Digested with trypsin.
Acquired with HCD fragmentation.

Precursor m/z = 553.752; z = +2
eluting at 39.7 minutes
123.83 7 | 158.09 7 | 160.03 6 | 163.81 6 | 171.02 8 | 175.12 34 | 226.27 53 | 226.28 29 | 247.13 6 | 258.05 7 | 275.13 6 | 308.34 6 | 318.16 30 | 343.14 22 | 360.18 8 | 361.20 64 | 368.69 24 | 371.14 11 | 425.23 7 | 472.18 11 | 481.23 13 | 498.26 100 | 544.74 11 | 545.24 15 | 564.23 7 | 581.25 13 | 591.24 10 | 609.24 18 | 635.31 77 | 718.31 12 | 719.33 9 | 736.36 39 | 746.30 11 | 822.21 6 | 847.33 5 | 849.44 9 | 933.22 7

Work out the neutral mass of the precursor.
1105.489 Da, where the mass equals 2 times (m/z − 1.00728).

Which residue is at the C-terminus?
Arginine, R.

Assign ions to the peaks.
mz,ion
158.09,y1-NH3
175.12,y1
247.13,HH-CO internal
258.05,b2
275.13,HH internal
318.16,y4(2+)
343.14,a3
361.20,y2
368.69,y5(2+)
371.14,b3
425.23,y6(2+)
472.18,b4
481.23,y3-NH3
498.26,y3
544.74,precursor-H2O(2+)
545.24,precursor-NH3(2+)
581.25,a5
591.24,b5-H2O
609.24,b5
635.31,y4
718.31,a6
719.33,y5-NH3
736.36,y5
746.30,b6
849.44,y6

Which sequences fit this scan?
C[Carbamidomethyl]N[Ammonia-loss]LTHHWR, fairly high, 90%